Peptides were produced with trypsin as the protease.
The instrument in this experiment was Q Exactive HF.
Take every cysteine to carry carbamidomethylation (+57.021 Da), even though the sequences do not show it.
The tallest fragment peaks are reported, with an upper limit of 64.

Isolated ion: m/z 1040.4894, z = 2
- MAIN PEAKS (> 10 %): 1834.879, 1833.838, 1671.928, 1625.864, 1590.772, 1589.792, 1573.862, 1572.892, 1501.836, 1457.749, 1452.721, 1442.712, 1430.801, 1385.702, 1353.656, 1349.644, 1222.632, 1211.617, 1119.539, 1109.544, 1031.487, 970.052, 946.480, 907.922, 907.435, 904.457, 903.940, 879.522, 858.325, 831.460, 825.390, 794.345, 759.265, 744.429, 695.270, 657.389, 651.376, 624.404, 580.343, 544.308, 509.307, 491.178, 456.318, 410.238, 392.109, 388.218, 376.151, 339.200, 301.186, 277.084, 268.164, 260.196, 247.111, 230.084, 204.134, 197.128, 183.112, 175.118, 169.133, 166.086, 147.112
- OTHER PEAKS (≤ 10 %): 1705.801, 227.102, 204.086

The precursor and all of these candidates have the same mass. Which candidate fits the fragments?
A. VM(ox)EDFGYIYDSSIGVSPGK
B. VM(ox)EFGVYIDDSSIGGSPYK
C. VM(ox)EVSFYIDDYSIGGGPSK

A, VM(ox)EDFGYIYDSSIGVSPGK. Matched ions (b and y): 20 for A, 4 for B and 5 for C.

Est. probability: 90%
Annotation: {"y(1)": 147.112, "b(2)-CH4SO": 183.112, "y(2)": 204.134, "b(2)": 247.111, "int. M(ox)E": 277.084, "y(3)": 301.186, "b(3)": 376.151, "y(4)": 388.218, "int. M(ox)ED": 392.109, "b(4)": 491.178, "y(6)": 544.308, "y(7)": 657.389, "b(6)": 695.270, "y(8)": 744.429, "y(9)": 831.460, "b(7)": 858.325, "y(10)": 946.480, "p-H2O^2": 1031.487, "y(11)": 1109.544, "y(12)": 1222.632, "y(13)": 1385.702, "y(14)": 1442.712, "y(15)": 1589.792, "y(17)": 1833.838}